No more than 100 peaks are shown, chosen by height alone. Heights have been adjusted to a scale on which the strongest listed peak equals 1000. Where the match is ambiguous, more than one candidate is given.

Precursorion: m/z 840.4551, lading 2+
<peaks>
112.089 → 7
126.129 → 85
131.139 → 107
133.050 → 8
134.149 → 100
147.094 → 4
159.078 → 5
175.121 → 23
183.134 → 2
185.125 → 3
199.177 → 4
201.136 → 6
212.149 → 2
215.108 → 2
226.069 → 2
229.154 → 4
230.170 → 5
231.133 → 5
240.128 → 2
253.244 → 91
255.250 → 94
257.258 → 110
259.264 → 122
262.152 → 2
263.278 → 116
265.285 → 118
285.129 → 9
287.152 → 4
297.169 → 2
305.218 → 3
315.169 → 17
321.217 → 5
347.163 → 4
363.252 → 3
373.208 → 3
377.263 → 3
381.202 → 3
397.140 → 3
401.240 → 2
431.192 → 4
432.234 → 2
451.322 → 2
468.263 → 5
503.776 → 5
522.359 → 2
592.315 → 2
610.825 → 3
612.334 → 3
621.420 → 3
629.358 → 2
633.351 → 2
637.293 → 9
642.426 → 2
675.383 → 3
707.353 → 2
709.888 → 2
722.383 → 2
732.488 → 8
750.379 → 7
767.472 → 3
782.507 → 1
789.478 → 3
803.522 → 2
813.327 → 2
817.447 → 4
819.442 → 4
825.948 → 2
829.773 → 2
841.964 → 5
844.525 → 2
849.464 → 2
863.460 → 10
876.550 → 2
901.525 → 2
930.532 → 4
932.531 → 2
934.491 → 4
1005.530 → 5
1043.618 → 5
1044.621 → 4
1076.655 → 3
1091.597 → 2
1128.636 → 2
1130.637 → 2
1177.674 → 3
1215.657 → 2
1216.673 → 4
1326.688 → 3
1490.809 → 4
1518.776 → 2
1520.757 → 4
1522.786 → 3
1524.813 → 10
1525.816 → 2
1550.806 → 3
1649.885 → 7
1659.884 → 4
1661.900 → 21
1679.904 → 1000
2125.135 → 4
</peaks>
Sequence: (tmtpro)-C(cam)GDLLAASQVVSR
Confidence: 0.60
Neutral mass: 1678.896 Da
Interpreted peaks:
175.121 → y1
262.152 → y2
675.383 → y6
817.447 → y8
930.532 → y9
1043.618 → y10
1215.657 → y12
637.293 → b3
750.379 → b4
863.460 → b5
934.491 → b6
1005.530 → b7
722.383 → a4
1679.904 → prec
126.129 → reporter
131.139 → reporter
134.149 → reporter
1044.621 → y10 13C

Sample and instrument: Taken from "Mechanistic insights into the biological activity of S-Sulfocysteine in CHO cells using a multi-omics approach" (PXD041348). The biological source of the sample is Cricetulus griseus. Conditions of this sample: run type: fraction series; strain: CHO-K1 GS; material: cells; extract: tryptic peptides, high pH reversed-phase fraction; fraction: fraction 3. Digestion of the proteins employed trypsin. The instrument used was timsTOF Pro.